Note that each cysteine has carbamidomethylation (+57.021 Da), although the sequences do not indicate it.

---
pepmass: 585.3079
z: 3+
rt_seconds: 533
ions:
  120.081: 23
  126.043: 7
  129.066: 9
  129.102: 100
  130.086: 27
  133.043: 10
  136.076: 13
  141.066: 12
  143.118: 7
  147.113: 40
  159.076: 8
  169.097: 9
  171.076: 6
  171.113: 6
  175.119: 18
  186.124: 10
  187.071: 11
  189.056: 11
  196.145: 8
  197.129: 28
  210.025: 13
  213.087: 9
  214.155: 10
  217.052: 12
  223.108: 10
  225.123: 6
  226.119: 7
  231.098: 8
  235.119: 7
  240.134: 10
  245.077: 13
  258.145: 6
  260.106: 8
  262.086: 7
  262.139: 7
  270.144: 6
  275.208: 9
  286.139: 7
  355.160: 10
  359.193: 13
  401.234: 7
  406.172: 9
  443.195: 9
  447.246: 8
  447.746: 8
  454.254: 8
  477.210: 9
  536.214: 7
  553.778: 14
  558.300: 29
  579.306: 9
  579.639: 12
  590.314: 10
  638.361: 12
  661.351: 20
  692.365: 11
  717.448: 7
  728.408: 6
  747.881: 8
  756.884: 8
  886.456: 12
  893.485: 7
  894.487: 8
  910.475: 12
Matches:
1. QIESGHQQEVETLKK (probable)
Precursor mass error: +0.7 ppm
Explained intensity: 31%
Backbone bonds with an ion: 5 of 14
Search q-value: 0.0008
Order not fixed by the main ion series: Q1-I2, S4-E9, V10-L13
Peak identities:
- y1, 147.113
- y2, 275.208
- y6, 717.448
- y12++, 692.365
- y13++, 756.884
- y1-H2O, 129.102
- y1-NH3, 130.086
- y13-H2O++, 747.881
- b2-NH3, 225.123
- a2, 214.155
- parent-H2O+++, 579.306
- parent-H2O+++ iso1, 579.639

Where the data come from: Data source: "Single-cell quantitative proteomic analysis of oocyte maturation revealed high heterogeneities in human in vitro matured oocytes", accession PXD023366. Material from Homo sapiens was analysed. The sample: material: oocyte (single cell); time: germinal vesicle stage; treatment: none (immature). The proteins underwent trypsin digestion. Instrument = Q Exactive HF; fragmentation = HCD.